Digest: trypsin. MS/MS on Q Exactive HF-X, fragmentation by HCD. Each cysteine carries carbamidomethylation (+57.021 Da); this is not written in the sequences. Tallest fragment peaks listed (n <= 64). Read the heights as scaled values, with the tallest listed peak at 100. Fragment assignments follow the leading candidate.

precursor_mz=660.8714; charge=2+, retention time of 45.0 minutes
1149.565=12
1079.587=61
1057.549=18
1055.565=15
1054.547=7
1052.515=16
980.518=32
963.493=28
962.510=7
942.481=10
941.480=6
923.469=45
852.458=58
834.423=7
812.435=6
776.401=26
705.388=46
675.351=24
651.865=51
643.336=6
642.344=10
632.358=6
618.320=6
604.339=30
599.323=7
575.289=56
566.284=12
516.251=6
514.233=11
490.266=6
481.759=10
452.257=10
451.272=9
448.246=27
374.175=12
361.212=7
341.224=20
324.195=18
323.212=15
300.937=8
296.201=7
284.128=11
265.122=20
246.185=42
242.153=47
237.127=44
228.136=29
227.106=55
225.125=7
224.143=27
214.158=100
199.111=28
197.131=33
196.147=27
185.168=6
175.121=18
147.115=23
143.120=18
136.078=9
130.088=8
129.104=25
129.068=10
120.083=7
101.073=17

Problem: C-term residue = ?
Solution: Lysine, symbol K.

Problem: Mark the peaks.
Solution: a2 (214.158) | y10 (1079.587) | y8 (852.458) | parent-H2O^2 (651.865) | b2 (242.153) | y7 (705.388) | y2 (246.185) | y9 (980.518) | y6 (604.339) | int(VQ) (228.136) | y9-NH3 (963.493) | y4 (448.246) | b2-H2O (224.143) | y1-H2O (129.104) | y1 (147.115) | b3 (341.224) | b3-NH3 (324.195) | b10-H2O (1057.549) | a1 (101.073) | b3-H2O (323.212) | b4-NH3 (452.257) | y9-H2O^2 (481.759) | b4-H2O (451.272) | y1-NH3 (130.088) | b5-NH3 (599.323) | y9-H2O (962.510) | imm F (120.083) | y3 (361.212) | b2-NH3 (225.125)

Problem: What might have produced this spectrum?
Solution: QIVQFTGVSDVK
Confidence: 99%

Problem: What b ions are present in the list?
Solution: b2 and b3.

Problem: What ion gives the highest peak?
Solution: The peak at m/z 214.158 comes from a2, that is, the first 2 residues (QI), charge 1+, minus CO.

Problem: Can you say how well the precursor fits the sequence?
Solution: The computed m/z is 660.8615; the error is therefore +14.9 ppm.

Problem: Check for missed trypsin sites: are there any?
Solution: No site was missed.